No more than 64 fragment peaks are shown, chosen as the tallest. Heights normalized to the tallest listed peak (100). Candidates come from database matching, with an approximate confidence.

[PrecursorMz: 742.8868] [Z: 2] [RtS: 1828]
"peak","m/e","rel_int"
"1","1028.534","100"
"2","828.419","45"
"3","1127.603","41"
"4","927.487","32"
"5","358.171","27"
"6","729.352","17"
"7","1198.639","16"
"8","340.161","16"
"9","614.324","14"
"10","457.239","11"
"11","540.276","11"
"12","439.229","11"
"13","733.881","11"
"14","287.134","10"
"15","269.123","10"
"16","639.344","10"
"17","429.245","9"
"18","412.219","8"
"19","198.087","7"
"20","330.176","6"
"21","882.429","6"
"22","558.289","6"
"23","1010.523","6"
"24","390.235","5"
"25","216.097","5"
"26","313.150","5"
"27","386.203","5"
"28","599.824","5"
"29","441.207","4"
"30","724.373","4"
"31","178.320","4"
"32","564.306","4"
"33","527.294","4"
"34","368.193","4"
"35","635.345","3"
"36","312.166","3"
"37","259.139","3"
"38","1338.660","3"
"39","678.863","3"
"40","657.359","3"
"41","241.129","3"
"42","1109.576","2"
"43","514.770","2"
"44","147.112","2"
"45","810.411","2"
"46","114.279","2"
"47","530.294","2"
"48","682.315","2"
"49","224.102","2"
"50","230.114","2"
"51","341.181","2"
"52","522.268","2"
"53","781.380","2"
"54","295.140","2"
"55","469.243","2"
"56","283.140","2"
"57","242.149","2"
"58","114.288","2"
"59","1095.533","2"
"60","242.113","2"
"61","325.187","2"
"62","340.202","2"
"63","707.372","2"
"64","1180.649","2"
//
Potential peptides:
  AGSAAVTVVDSHSGVK - 0.99
Mods: none
Matched intensity: 86%
Residues whose order the peaks leave open: S13-V15
Fragment ions: y1 (147.11), y4 (390.24), y5 (527.29), y6 (614.32), y7 (729.35), y8 (828.42), y9 (927.49), y10 (1028.53), y10++ (514.77), y11 (1127.60), y11++ (564.31), y12 (1198.64), y12++ (599.82), y13++ (635.35), y14++ (678.86), y15++ (707.37), b3 (216.10), b4 (287.13), b5 (358.17), b6 (457.24), b7 (558.29), b8 (657.36), b12 (1095.53), b15 (1338.66), y8-H2O (810.41), y10-H2O (1010.52), b3-H2O (198.09), b4-H2O (269.12), b5-H2O (340.16), b6-H2O (439.23), b7-H2O (540.28), b8-H2O (639.34), a4 (259.14), a5 (330.18), a6 (429.25), a7 (530.29), prec-H2O++ (733.88), internal SAA (230.11), internal AAV (242.15)

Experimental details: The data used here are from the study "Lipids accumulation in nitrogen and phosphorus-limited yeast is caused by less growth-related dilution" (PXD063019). Species listed for the study: Yarrowia lipolytica and Rhodotorula toruloides. Sample conditions: strain: IFO0880; material: cells; method: label-free data-dependent acquisition, Orbitrap Fusion Lumos. Proteins were cut into peptides with trypsin. Fragmentation: HCD.